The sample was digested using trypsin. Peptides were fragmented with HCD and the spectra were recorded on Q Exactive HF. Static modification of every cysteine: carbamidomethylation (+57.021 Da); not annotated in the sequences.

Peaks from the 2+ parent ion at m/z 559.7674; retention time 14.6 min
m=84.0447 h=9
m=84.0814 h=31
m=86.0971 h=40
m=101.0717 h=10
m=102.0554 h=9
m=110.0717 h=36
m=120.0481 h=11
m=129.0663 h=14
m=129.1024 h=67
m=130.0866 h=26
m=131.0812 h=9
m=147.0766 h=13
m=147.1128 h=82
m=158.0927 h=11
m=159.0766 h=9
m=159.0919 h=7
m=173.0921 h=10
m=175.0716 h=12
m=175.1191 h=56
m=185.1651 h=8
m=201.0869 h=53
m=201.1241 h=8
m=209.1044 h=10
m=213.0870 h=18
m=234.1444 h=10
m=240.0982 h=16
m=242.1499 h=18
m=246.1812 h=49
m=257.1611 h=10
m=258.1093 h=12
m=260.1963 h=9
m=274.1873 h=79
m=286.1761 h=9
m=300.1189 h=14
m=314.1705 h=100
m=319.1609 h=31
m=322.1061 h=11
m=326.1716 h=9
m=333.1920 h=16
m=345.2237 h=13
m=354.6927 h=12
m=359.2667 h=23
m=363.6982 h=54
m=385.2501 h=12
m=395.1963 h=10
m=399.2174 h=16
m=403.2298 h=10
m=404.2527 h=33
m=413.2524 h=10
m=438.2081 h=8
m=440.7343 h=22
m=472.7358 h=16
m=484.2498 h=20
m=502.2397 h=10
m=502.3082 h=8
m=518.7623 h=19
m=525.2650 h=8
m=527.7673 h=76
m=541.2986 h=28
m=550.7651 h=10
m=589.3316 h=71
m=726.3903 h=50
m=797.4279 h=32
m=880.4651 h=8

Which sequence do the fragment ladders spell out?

Precursor m/z = 559.7674, charge = 2+, neutral mass = 1117.520 Da.

Reading the y ions from the C-terminus, with water plus a proton (19.018) as the start:
y1 175.1191: +156.1013 = R
y2 274.1873: +99.0682 = V
y3 403.2298: +129.0425 = E
y5 589.3316: +186.1018 = possibly S + V
y6 726.3903: +137.0587 = H
y7 797.4279: +71.0376 = A
From the final y ion to the full peptide (MH+): 321.10 = a gap (residues unknown)

b series, N-terminal end first, starting from the mass of a proton (1.007):
b2 175.0716: +174.0643 = possibly S + S
b3 322.1061: +147.0345 = M(+15.99)

Together the steps give (174.0643 Da)M[+15.9949]AH(186.1018 Da)EVR, with each open stretch written as its mass.

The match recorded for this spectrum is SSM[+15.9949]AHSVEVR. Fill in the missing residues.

The gap of 174.0643 is SS, calculated 174.064.
The gap of 186.1018 is SV, calculated 186.100.
Peptide mass: 1117.519 Da (calculated).

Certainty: secure, 99%
Fragment annotation: 84.04 is immonium E-H2O, 102.06 is immonium E, 110.07 is immonium H, 147.08 is a2, 158.09 is y1-NH3, 175.07 is b2, 175.12 is y1, 257.16 is y2-NH3, 258.11 is b3-CH4SO, 274.19 is y2, 300.12 is b6-H2O++, 322.11 is b3, 354.69 is y6-H2O++, 363.70 is y6++, 399.22 is y7++, 403.23 is y3, 440.73 is y8-CH4SO++, 472.74 is y8++, 527.77 is precursor-CH4SO++, 550.77 is precursor-H2O++, 589.33 is y5, 726.39 is y6, 797.43 is y7, 880.47 is y8-CH4SO